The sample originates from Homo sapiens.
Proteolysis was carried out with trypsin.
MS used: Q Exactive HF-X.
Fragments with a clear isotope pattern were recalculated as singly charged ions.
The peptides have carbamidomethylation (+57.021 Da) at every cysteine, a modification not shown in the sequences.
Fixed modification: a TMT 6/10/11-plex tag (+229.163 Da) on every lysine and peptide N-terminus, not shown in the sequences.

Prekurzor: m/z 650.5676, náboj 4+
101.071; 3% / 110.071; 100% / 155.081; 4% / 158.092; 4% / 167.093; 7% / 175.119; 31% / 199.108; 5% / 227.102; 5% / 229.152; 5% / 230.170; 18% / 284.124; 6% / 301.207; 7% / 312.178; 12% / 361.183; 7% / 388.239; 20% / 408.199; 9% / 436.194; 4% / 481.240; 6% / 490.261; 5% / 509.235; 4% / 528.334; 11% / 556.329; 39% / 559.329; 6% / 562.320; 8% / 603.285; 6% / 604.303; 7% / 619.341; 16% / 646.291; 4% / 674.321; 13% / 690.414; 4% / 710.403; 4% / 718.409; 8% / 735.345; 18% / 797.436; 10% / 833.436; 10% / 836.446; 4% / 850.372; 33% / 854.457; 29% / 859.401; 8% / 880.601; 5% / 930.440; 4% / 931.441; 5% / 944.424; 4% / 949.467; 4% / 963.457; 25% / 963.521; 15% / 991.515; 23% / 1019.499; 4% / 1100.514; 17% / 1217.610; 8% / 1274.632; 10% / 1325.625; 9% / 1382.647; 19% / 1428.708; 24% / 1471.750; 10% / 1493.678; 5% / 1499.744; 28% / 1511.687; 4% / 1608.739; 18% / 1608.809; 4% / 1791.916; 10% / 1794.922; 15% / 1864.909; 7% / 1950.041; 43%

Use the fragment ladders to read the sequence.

At charge 4+, a precursor m/z of 650.5676 gives a neutral mass of 2598.241 Da.

From a start of water plus a proton (19.018), the y ions read from the C-terminal end:
y1 175.119: +156.101 = R
y? 490.261: +315.142 = an unassigned stretch
y? 604.303: +114.042 = N
y? 735.345: +131.042 = M
y? 850.372: +115.027 = D
y? 963.457: +113.085 = L/I
y? 1100.514: +137.057 = H
y? 1325.625: +225.111 = possibly P + Q
y? 1382.647: +57.022 = G
y? 1511.687: +129.040 = E
y? 1608.739: +97.052 = P
Delta mass, final y ion to intact peptide (MH+): 990.51 = an unassigned stretch

b ions, from the N-terminus, starting at a proton (1.007):
b1 301.207: +300.200 = A with the terminal +229.16
b2 388.239: +87.032 = S
b4 556.329: +168.090 = possibly A + P
b6 710.403: +154.074 = possibly G + P
b7 797.436: +87.033 = S
b8 854.457: +57.021 = G
b9 991.515: +137.058 = H
b11 1217.610: +226.095 = possibly E + P
b12 1274.632: +57.022 = G
b14 1428.708: +154.076 = possibly G + P
b15 1499.744: +71.036 = A
b? 1864.909: +365.165 = an unassigned stretch

Together the steps give AS[168.090][154.074]SGHPEG[154.076]AHLDMN[315.142]R, with each open stretch written as its mass. I and L are not distinguished.

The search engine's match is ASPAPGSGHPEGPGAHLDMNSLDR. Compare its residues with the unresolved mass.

PA accounts for the 168.090 gap (calc. 168.090).
PG accounts for the 154.074 gap (calc. 154.074).
PG accounts for the 154.076 gap (calc. 154.074).
SLD accounts for the 315.142 gap (calc. 315.143).
Peptide mass: 2598.245 Da (calculated).

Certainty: secure, 99%
Explained peaks: Imm-H 110.071; internal-PG 155.081; y1-NH3 158.092; y1 175.119; internal-PE-CO 199.108; internal-PE 227.102; cleaved tag 230.170; internal-PEG 284.124; b1 301.207; b2 388.239; internal-PGSGH 436.194; y4 490.261; internal-PEGPGA 509.235; a4 528.334; b4 556.329; y5 604.303; b6 710.403; y6 735.345; b7 797.436; b8-H2O 836.446; y7 850.372; b8 854.457; y8 963.457; a9 963.521; b9 991.515; y9 1100.514; b11 1217.610; b12 1274.632; y12 1325.625; y13 1382.647; b14 1428.708; a15 1471.750; y14-H2O 1493.678; b15 1499.744; y14 1511.687; y15 1608.739; b18 1864.909